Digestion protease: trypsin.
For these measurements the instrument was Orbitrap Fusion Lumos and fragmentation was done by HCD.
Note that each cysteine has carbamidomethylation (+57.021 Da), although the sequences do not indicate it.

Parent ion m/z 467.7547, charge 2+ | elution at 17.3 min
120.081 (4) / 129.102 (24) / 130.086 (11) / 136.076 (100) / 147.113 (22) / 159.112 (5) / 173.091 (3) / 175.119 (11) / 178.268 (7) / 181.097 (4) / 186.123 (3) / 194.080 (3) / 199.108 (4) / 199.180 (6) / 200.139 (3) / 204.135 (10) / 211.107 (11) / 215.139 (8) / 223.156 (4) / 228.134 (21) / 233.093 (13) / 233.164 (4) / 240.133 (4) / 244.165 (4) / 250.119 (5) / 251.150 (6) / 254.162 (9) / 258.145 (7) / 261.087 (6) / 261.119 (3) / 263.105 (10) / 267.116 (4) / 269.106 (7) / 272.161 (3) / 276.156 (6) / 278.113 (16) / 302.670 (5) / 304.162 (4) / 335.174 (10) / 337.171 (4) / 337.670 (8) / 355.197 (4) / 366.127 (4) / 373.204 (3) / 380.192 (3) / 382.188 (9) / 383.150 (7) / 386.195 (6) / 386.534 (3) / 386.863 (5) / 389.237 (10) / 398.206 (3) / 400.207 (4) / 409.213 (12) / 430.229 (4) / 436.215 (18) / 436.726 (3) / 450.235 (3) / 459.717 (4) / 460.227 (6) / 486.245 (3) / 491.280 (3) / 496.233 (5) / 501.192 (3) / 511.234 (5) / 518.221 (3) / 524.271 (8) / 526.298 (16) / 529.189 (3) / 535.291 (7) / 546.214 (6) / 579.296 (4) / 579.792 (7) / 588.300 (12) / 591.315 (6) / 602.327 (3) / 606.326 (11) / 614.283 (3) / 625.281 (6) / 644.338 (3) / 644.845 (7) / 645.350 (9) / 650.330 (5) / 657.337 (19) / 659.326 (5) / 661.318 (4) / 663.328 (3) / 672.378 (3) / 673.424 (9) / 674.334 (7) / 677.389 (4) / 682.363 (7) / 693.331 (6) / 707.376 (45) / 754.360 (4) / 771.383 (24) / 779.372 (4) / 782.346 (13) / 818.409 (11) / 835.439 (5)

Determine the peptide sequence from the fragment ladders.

Precursor at m/z 467.7547 and 2+, hence neutral mass 933.495 Da.

y-ion series, C-terminus onward, starting at 19.018 (water plus a proton):
y1 147.113: +128.095 = K
y2 204.135: +57.022 = G
y3 335.174: +131.039 = M
y4 436.215: +101.041 = T
y5 535.291: +99.076 = V
y6 606.326: +71.035 = A
y7 707.376: +101.050 = T
y8 835.439: +128.063 = Q
MH+ minus the last y ion: 99.06 = V

VQTAVTMGK, calculated mass 933.495 Da, is the peptide that was matched.

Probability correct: 99%
Assigned peaks: {"y1-H2O+": 129.102, "y1-NH3+": 130.086, "y1+": 147.113, "y2-H2O+": 186.123, "a2+": 200.139, "y2+": 204.135, "b2-NH3+": 211.107, "b2+": 228.134, "internal TAV": 272.161, "y3+": 335.174, "y8-H2O++": 409.213, "y4+": 436.215, "y5+": 535.291, "y6+": 606.326, "y7+": 707.376, "y8-NH3+": 818.409, "y8+": 835.439}